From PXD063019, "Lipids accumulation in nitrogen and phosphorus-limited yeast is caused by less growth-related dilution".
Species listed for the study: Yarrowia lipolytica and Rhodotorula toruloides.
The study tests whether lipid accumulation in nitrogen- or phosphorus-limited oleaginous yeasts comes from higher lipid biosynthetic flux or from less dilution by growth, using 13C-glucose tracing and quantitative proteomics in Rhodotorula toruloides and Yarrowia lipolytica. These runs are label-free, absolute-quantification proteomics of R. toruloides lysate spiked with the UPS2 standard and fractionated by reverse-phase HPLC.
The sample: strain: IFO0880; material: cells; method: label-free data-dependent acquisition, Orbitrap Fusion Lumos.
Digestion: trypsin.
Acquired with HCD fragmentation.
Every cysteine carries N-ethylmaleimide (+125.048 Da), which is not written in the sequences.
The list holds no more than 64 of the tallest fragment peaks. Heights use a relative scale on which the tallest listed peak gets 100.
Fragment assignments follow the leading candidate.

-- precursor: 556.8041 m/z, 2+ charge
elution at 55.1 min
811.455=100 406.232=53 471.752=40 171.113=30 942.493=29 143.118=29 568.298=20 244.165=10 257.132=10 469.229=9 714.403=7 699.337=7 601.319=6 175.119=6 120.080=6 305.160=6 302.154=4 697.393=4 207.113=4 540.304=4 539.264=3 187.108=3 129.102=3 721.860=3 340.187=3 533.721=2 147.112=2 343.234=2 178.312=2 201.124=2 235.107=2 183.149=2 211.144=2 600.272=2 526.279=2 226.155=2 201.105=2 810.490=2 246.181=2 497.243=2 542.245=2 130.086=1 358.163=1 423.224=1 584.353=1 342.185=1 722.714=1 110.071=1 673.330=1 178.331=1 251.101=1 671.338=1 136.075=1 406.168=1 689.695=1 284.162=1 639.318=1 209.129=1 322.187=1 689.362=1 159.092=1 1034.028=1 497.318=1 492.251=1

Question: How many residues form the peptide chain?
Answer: The peptide has 10 residues.

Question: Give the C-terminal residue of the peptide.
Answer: That is lysine (K).

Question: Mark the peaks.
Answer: 147.112 y1, 244.165 y2, 343.234 y3, 601.319 y5, 714.403 y6, 811.455 y7, 406.232 y7^2, 942.493 y8, 471.752 y8^2, 171.113 b2, 302.154 b3, 129.102 y1-H2O, 130.086 y1-NH3, 226.155 y2-H2O, 143.118 a2, 183.149 internal PL-CO, 211.144 internal PL, 340.187 internal PLE, 342.185 internal MPL, 358.163 internal EEV, 469.229 internal PLEE, 568.298 internal PLEEV

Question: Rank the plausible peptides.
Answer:
1) AVMPLEEVPK, confident, 99%

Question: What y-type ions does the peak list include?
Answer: y1, y2, y3, y5, y6, y7 and y8.